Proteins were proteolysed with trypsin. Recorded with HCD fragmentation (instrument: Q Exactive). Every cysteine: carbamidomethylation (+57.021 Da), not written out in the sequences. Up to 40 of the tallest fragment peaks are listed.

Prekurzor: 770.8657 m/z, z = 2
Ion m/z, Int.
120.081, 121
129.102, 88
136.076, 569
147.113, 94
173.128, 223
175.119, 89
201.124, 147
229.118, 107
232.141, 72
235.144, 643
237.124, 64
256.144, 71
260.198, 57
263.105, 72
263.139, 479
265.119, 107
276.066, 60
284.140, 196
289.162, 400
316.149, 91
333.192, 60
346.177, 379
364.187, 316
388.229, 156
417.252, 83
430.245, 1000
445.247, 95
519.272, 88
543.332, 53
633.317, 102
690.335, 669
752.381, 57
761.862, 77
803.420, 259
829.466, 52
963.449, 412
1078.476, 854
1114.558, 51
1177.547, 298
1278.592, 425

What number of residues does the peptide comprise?
Its length is 14 residues.

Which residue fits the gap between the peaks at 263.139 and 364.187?
It works out to 101.048, which fits threonine (T) (residue mass 101.048).

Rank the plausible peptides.
VYTVDCLGNMVGGR (near certain, 99%)

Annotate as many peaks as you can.
136.076 is Imm-Y | 173.128 is TV-CO internal | 175.119 is y1 | 201.124 is TV internal | 232.141 is y2 | 235.144 is a2 | 237.124 is YT-CO internal | 263.139 is b2 | 265.119 is YT internal | 276.066 is DC internal | 289.162 is y3 | 316.149 is TVD internal | 346.177 is b3-H2O | 364.187 is b3 | 388.229 is y4 | 445.247 is b4-H2O | 519.272 is y5 | 633.317 is y6 | 690.335 is y7 | 761.862 is prec-H2O^2+ | 803.420 is y8 | 963.449 is y9 | 1078.476 is y10 | 1177.547 is y11 | 1278.592 is y12

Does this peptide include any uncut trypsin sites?
No, none.

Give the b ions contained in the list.
b2 and b3.

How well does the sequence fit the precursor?
The error is -0.3 ppm, given a calculated m/z of 770.8660.

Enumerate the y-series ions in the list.
y1, y2, y3, y4, y5, y6, y7, y8, y9, y10, y11 and y12.